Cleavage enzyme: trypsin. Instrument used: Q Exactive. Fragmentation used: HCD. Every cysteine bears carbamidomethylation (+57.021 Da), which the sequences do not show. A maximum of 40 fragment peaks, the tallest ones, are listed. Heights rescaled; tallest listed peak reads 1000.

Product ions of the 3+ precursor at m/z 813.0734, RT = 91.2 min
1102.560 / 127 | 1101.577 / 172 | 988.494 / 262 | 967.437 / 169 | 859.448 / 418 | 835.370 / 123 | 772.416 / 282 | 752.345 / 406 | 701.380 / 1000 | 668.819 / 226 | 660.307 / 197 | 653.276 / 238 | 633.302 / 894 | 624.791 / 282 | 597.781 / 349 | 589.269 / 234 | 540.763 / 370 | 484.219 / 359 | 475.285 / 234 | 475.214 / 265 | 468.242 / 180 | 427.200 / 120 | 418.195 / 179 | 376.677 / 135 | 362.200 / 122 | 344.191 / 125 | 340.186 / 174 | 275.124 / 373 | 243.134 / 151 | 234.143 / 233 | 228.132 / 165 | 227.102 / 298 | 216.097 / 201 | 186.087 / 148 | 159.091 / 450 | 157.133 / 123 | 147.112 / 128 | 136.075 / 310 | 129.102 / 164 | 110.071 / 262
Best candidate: HHNTYVTNLNAALESAPELQSK
ID confidence: 99%
Lower-ranked matches: nothing close
Mods: none
Formula: C105H165N31O36
Calculated monoisotopic mass: 2436.2034 Da
Error: -2.0 ppm
Observed mass: 2436.198 Da
Residues whose order the peaks leave open: N3-Y5, P17-E18
Peak labels:
110.07,imm. H
129.10,y1-H2O
136.08,imm. Y
147.11,y1
186.09,internal-NA
216.10,internal-NT
227.10,internal-PE
228.13,internal-NL
234.14,y2
243.13,internal-LE
275.12,b2
340.19,internal-PEL
344.19,y3-H2O
362.20,y3
376.68,b6(2+)
418.20,b7-H2O(2+)
427.20,b7(2+)
468.24,internal-PELQ
475.21,b8-H2O(2+)
475.29,y4
484.22,b8(2+)
540.76,b9(2+)
589.27,b10-NH3(2+)
597.78,b10(2+)
624.79,b11-NH3(2+)
633.30,b11(2+)
653.28,b5
660.31,b12-NH3(2+)
668.82,b12(2+)
701.38,y6
752.35,b6
772.42,y7
835.37,b7-H2O
859.45,y8
967.44,b8
988.49,y9
1101.58,y10